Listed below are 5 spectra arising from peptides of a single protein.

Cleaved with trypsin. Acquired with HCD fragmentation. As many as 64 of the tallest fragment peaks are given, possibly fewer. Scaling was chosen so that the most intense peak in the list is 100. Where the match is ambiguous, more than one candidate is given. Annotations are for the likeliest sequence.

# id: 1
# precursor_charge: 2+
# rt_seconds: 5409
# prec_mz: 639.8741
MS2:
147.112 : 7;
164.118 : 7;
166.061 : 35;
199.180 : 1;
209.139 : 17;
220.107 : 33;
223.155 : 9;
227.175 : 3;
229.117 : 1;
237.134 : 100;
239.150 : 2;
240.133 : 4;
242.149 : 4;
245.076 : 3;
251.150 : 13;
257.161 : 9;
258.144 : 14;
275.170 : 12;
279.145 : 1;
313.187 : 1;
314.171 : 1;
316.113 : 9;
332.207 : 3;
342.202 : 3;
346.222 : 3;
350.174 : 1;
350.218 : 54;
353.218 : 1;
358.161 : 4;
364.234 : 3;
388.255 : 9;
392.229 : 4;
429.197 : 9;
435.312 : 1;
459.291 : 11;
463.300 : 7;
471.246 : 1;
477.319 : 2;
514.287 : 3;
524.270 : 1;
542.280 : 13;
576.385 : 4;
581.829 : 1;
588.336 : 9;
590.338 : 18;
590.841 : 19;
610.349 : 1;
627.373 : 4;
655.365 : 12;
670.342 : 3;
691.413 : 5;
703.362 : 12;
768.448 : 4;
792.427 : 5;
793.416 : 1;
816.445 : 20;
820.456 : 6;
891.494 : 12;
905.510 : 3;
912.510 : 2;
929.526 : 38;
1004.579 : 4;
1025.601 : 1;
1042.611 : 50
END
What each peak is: 237.134 is b2, 350.218 is b3, 1042.611 is y9, 929.526 is y8, 816.445 is y7, 590.841 is y10++ isotope, 590.338 is y10++, 209.139 is a2, 258.144 is y2-NH3, 251.150 is internal HL, 891.494 is b8, 275.170 is y2, 703.362 is y6, 459.291 is y4, 223.155 is internal HL-CO, 429.197 is internal LDEA, 588.336 is y5, 257.161 is y2-H2O, 388.255 is y3, 316.113 is internal DEA, 147.112 is y1, 463.300 is b4, 820.456 is b7, 691.413 is b6, 242.149 is internal LQ, 1004.579 is b9, 358.161 is internal LDE, 576.385 is b5, 364.234 is internal HLL, 332.207 is b3-H2O, 342.202 is internal LLD, 227.175 is internal LL, 245.076 is internal DE, 477.319 is internal HLLL, 912.510 is y8-NH3, 229.117 is internal LD, 313.187 is internal ALQ, 581.829 is y10-NH3++, 199.180 is internal LL-CO, 314.171 is internal EAL, 471.246 is internal LLDE
Proposed sequence: VHLLLDEALQK
Confidence: 99%

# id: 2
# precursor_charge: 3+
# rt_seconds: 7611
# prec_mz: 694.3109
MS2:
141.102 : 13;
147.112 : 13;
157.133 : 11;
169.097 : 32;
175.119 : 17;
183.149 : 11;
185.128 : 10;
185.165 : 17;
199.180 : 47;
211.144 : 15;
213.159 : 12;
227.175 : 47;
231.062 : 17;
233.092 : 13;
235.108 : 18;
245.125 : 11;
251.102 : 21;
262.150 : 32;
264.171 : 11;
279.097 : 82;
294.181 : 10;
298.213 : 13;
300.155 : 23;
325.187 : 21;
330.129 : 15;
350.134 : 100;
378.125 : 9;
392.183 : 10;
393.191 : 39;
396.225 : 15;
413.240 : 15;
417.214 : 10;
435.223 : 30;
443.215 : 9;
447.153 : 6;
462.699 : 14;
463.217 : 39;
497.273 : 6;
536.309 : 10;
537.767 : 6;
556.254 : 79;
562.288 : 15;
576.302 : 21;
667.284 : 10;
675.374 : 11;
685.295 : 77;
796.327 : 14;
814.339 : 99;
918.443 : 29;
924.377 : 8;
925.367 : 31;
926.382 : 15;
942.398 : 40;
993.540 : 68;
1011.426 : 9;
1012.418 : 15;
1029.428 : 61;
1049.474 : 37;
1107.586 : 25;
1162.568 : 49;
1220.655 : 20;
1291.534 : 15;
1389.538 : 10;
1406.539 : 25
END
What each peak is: 350.134 is b3, 814.339 is y6, 279.097 is b2, 556.254 is y4, 685.295 is y5, 1029.428 is y8, 227.175 is internal IL, 199.180 is internal IL-CO, 942.398 is y7, 463.217 is b4, 393.191 is y3, 262.150 is y2, 925.367 is y7-NH3, 435.223 is a4, 1406.539 is y11, 300.155 is internal DAI, 251.102 is a2, 576.302 is b5, 235.108 is internal FS, 231.062 is internal DD, 185.165 is internal LV-CO, 175.119 is y1, 413.240 is internal DAIL, 1291.534 is y10, 330.129 is internal VDD, 462.699 is y7-H2O++, 796.327 is y6-H2O, 298.213 is internal AIL, 213.159 is internal LV, 675.374 is b6, 245.125 is y2-NH3, 157.133 is internal AI-CO, 185.128 is internal AI, 667.284 is y5-H2O, 443.215 is internal LVDD, 1011.426 is y8-H2O
Proposed sequence: YDAILVDDFSQEEYMSR
Confidence: 99%

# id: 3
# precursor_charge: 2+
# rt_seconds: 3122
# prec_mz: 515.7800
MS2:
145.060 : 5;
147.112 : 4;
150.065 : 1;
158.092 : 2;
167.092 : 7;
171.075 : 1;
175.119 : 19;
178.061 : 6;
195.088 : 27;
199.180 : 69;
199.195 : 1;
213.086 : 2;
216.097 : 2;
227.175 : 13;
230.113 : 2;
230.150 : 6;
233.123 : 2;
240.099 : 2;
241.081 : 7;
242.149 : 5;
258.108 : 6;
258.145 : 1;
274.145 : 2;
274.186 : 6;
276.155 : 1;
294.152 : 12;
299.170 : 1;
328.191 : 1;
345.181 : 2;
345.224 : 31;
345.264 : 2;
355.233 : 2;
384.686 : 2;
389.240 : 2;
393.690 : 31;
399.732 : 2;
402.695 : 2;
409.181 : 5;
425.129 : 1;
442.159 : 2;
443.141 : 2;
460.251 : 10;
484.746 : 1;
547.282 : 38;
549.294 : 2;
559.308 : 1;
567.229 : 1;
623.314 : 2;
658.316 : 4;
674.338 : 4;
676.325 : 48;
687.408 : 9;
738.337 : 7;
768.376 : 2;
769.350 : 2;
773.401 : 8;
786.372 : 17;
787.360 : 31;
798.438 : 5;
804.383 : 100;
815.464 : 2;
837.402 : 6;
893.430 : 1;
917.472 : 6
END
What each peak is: 804.383 is y7, 199.180 is a2, 676.325 is y6, 547.282 is y5, 345.224 is y3, 393.690 is y7-H2O++, 787.360 is y7-NH3, 175.119 is y1, 786.372 is y7-H2O, 227.175 is b2, 460.251 is y4, 274.186 is y2, 917.472 is y8, 258.108 is internal QE, 242.149 is internal IQ, 658.316 is y6-H2O, 355.233 is b3, 274.145 is y5++, 402.695 is y7++, 240.099 is internal QE-H2O, 230.113 is internal QE-CO, 158.092 is y1-NH3
Proposed sequence: LIQESDAVR
Confidence: 99%

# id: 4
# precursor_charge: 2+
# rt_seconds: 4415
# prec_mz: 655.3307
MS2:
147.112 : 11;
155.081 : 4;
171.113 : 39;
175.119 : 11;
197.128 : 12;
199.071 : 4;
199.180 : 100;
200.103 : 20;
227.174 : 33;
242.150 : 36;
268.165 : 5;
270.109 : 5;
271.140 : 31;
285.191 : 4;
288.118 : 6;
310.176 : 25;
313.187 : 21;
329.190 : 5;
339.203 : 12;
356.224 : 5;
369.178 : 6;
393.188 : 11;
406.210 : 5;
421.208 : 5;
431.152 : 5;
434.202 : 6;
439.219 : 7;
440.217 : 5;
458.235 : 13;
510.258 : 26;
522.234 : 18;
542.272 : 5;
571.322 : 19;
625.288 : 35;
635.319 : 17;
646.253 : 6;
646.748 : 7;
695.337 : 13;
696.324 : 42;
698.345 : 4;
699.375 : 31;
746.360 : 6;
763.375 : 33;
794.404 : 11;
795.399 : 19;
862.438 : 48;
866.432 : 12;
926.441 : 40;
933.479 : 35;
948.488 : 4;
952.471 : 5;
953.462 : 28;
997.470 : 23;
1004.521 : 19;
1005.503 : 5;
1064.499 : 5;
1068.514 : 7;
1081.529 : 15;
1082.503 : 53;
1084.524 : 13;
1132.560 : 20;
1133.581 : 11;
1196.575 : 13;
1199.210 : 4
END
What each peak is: 862.438 is y7-CH4SO, 926.441 is y7, 171.113 is b2, 242.150 is b3, 933.479 is y8-CH4SO, 763.375 is y6, 271.140 is internal GAAA, 699.375 is y6-CH4SO, 997.470 is y8, 313.187 is b4, 200.103 is internal GAA, 1004.521 is y9-CH4SO, 571.322 is y5-CH4SO, 522.234 is y4, 635.319 is y5, 1196.575 is y11, 458.235 is y4-CH4SO, 393.188 is y3, 175.119 is y1, 1068.514 is y9, 434.202 is internal AAYQ, 285.191 is a4
Proposed sequence: IGAAAYQLEAM[Oxidation]R
Confidence: 99%
Looks chimeric with: LIESAVANAEYK [z=2] - 147.112 is y1, 227.174 is b2, 310.176 is y2, 439.219 is y3, 510.258 is y4, 695.337 is y6, 794.404 is y7, 952.471 is y9

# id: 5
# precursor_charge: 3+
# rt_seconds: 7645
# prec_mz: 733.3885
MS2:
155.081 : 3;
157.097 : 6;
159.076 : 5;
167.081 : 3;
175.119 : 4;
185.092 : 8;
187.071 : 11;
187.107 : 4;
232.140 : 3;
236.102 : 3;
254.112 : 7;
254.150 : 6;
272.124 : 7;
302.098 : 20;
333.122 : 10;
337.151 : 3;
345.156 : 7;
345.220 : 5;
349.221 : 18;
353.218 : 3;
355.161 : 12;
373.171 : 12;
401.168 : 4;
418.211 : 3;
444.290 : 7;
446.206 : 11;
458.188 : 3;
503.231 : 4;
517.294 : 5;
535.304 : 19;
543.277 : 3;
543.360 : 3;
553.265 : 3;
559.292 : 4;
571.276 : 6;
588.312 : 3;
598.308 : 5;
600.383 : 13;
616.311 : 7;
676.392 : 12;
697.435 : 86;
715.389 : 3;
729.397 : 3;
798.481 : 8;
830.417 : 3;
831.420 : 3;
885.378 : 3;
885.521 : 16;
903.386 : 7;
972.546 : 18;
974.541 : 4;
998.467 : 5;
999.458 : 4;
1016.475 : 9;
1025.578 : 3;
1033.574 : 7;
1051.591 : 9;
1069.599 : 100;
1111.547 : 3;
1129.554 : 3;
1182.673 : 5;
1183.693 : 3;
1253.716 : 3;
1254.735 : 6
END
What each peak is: 1069.599 is y11, 697.435 is y7, 302.098 is b3, 535.304 is y11++, 972.546 is y10, 349.221 is y7++, 885.521 is y9, 600.383 is y6, 373.171 is a4, 446.206 is internal ITC[Carbamidomethyl]A, 187.071 is b2, 333.122 is internal TC[Carbamidomethyl]A, 1051.591 is y11-H2O, 1016.475 is b10, 185.092 is internal PS, 798.481 is y8, 345.156 is internal C[Carbamidomethyl]AL, 903.386 is b9, 444.290 is y4, 272.124 is internal DVG, 157.097 is internal VG, 571.276 is b6, 254.150 is internal PGV, 1182.673 is y12, 998.467 is b10-H2O, 159.076 is a2, 345.220 is y3, 401.168 is b4, 175.119 is y1, 155.081 is internal PG, 1129.554 is b11, 353.218 is internal PGVV, 543.277 is a6, 543.360 is y5, 458.188 is b5, 232.140 is y2, 553.265 is b6-H2O, 167.081 is internal PS-H2O, 885.378 is b9-H2O, 1111.547 is b11-H2O
Proposed sequence: GEDVGITC[Carbamidomethyl]ALIPSSTPGVVLGR
Confidence: 99%

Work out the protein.
Acyl-coenzyme A dehydrogenase (B9G79_08260, A0A1Z3N7Y6, Bdellovibrio bacteriovorus).

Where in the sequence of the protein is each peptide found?
GEDVGITCALIPSSTPGVVLGR (313-334), IGAAAYQLEAMR (429-440), VHLLLDEALQK (769-779), LIQESDAVR (789-797), YDAILVDDFSQEEYMSR (798-814).

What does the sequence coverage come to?
Covered residues: 71/816 (9%).